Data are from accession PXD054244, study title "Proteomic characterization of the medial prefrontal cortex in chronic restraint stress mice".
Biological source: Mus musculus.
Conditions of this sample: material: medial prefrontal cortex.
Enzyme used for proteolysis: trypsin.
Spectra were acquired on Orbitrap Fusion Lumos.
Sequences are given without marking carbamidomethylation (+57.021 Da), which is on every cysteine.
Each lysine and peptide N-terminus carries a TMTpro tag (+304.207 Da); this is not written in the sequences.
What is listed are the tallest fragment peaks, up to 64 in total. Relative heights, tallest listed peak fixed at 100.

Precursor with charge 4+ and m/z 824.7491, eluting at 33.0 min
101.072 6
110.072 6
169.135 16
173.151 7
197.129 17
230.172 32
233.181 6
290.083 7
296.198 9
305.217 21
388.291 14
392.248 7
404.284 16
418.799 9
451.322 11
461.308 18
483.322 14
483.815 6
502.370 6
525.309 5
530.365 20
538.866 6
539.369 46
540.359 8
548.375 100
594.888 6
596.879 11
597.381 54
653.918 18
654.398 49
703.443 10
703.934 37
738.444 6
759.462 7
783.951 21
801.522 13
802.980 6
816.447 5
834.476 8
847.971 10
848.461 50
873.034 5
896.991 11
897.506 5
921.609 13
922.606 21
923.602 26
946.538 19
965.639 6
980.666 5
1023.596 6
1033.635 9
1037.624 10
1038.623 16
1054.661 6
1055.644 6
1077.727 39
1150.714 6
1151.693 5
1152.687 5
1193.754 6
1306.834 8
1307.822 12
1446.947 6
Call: VKELNNVCEPVVTQPKPK (high, 99%)
Mods: only the fixed ones; Molecular formula: C123[13C]28H255N29[15N]8O40S; Calculated monoisotopic mass: 3294.9480 Da; Intensity explained: 39%; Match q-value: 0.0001; Source protein: Heat shock protein 105 kDa (Hsph1, Q61699); Neutral mass: 3294.967 Da; Order not shown by the fragments: L4-N5, N6-V7, C8-E9, P10-V12, T13-Q14
Marked peaks:
101.072 6 imm Q
110.072 6 none
169.135 16 none
173.151 7 none
197.129 17 none
230.172 32 none
233.181 6 none
290.083 7 none
296.198 9 internal PVV
305.217 21 intact tag
388.291 14 none
392.248 7 none
404.284 16 b1
418.799 9 b2^2
451.322 11 y1
461.308 18 none
483.322 14 b3^2
483.815 6 none
502.370 6 none
525.309 5 none
530.365 20 y2-H2O
538.866 6 none
539.369 46 y4^2
540.359 8 none
548.375 100 y2
594.888 6 y5-NH3^2
596.879 11 b5^2
597.381 54 none
653.918 18 y6^2
654.398 49 none
703.443 10 b7^2
703.934 37 none
738.444 6 none
759.462 7 none
783.951 21 none
801.522 13 y9^2
802.980 6 none
816.447 5 none
834.476 8 none
847.971 10 b9^2
848.461 50 none
873.034 5 none
896.991 11 none
897.506 5 none
921.609 13 none
922.606 21 none
923.602 26 none
946.538 19 none
965.639 6 b3
980.666 5 y3
1023.596 6 none
1033.635 9 none
1037.624 10 none
1038.623 16 none
1054.661 6 none
1055.644 6 none
1077.727 39 y4
1150.714 6 none
1151.693 5 none
1152.687 5 none
1193.754 6 none
1306.834 8 y6
1307.822 12 none
1446.947 6 none